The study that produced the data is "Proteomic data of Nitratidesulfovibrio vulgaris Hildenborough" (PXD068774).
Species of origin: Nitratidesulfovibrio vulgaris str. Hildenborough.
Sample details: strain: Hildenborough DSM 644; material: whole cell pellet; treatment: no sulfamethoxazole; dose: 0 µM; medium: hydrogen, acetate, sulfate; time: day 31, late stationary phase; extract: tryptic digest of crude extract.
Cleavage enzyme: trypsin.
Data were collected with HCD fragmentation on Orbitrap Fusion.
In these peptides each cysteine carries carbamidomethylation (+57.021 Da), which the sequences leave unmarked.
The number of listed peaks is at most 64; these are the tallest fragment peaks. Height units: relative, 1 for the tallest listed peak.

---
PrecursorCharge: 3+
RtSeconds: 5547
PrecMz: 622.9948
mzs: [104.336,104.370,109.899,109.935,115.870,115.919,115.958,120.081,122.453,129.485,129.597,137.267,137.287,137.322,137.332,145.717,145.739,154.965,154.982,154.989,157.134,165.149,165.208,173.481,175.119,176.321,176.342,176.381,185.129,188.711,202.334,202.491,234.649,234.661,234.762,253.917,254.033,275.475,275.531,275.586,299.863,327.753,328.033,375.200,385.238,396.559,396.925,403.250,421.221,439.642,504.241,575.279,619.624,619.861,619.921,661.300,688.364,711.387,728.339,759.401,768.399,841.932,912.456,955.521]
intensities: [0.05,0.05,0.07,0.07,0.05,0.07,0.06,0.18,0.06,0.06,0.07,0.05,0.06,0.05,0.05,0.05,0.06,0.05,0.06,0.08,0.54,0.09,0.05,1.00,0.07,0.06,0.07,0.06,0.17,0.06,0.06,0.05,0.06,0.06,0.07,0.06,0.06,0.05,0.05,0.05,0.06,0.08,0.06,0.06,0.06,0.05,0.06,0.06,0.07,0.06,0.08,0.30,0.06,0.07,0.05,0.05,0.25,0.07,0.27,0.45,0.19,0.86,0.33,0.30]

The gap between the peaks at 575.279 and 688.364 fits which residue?
The observed gap, 113.085, agrees with the residue mass of leucine or isoleucine (L/I), 113.084.

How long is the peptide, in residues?
Length: 17 residues.

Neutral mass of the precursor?
1865.963 Da, where the mass equals 3 times (m/z − 1.00728).

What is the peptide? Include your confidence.
1) ALFDRPPDPVALAEAER [99%]

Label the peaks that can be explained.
{"841.93": "y15++", "157.13": "a2", "759.40": "y7", "912.46": "b8", "575.28": "y5", "955.52": "y9", "688.36": "y6", "768.40": "y14++", "120.08": "F immonium", "185.13": "b2", "504.24": "y4", "175.12": "y1", "421.22": "y8-NH3++", "375.20": "y3"}

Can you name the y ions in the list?
y1, y3, y4, y5, y6, y7, y9, y14 and y15.